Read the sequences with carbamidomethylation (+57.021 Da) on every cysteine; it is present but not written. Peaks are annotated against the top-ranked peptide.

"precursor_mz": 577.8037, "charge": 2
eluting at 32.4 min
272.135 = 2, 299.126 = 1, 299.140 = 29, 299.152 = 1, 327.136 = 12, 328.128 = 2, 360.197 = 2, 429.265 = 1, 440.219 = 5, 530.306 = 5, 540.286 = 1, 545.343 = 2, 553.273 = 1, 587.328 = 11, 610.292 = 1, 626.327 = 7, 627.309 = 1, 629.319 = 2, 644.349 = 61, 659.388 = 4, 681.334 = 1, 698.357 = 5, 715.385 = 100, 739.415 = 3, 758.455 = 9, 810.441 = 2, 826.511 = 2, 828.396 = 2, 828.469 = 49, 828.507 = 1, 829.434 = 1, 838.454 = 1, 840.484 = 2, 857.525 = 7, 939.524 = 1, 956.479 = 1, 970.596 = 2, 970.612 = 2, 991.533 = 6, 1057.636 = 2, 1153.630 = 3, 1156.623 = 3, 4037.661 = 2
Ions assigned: 272.14 -> y2-17, 299.14 -> a2, 327.14 -> b2, 360.20 -> y3, 440.22 -> b3, 530.31 -> y5, 587.33 -> y6, 644.35 -> y7, 698.36 -> y8-17, 715.39 -> y8, 828.47 -> y9, 991.53 -> y10
Sequences that fit:
1) YYIAGGGIANR	99%
Theoretical neutral mass: 1153.5880 Da
Matched intensity: 80%
Cleavages seen: 7 of 10
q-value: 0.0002
Order taken from the database: G7-I8, A9-R11

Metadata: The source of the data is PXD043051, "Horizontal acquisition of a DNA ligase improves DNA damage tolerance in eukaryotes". Derived from Adineta vaga. The sample: material: whole animal soluble protein extract. For digestion, trypsin was used. Instrument for these spectra: timsTOF Pro.